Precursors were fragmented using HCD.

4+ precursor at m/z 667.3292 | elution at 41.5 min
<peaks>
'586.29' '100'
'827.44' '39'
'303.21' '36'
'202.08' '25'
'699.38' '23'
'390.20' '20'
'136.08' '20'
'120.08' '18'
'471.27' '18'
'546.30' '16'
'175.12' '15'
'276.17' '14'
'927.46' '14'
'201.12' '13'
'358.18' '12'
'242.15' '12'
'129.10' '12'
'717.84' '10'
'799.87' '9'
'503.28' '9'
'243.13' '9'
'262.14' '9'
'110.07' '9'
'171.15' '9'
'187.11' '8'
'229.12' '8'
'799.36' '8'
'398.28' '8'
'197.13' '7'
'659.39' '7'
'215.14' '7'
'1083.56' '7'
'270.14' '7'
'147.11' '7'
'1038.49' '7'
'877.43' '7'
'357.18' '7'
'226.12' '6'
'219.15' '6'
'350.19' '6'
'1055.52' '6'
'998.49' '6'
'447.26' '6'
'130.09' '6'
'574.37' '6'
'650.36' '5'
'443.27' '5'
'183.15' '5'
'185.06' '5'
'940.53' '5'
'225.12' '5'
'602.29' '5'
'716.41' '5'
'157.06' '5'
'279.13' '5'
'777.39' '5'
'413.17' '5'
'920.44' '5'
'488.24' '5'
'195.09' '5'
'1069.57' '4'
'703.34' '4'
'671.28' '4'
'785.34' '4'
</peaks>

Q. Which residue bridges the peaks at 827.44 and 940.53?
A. gap=113.09; residue=leucine or isoleucine (L/I); residue mass=113.08

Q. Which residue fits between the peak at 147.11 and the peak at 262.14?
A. The step is 115.03; asparagine (N) with deamidation has residue mass 115.03 and matches it.

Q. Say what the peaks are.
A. 586.29: b_5; 827.44: b_7; 202.08: internal SN; 699.38: b_6; 390.20: y_4; 136.08: immonium Y; 120.08: immonium F; 471.27: b_4; 927.46: y_9; 201.12: internal LD-CO; 358.18: b_3; 242.15: internal LQ; 129.10: y_1-H2O; 717.84: y_14++; 503.28: y_5; 243.13: internal LE; 262.14: y_2; 110.07: immonium H; 229.12: internal LD; 215.14: internal LE-CO; 147.11: y_1; 1038.49: y_10-NH3; 357.18: internal DLQ; 350.19: b_6++; 1055.52: y_10; 130.09: y_1-NH3; 650.36: y_6; 443.27: a_4; 940.53: b_8; 225.12: internal LE-H2O; 920.44: y_17++; 195.09: internal GH; 1069.57: b_9

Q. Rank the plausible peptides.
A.
1. RSNLDLQLEYGQGHQGGYFLGAN(+0.98)K 99%

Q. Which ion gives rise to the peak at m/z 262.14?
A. The m/z 262.14 peak is y_2, meaning the last 2 residues (NK), charge 1+.

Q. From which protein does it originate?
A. Mitogen-activated protein kinase kinase kinase kinase 3 (MAP4K3, Q8IVH8), residues 370 to 393.

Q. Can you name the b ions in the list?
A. b3, b4, b5, b6, b7, b8 and b9.

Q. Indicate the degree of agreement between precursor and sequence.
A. The theoretical m/z is 667.3294, which gives an error of -0.3 ppm.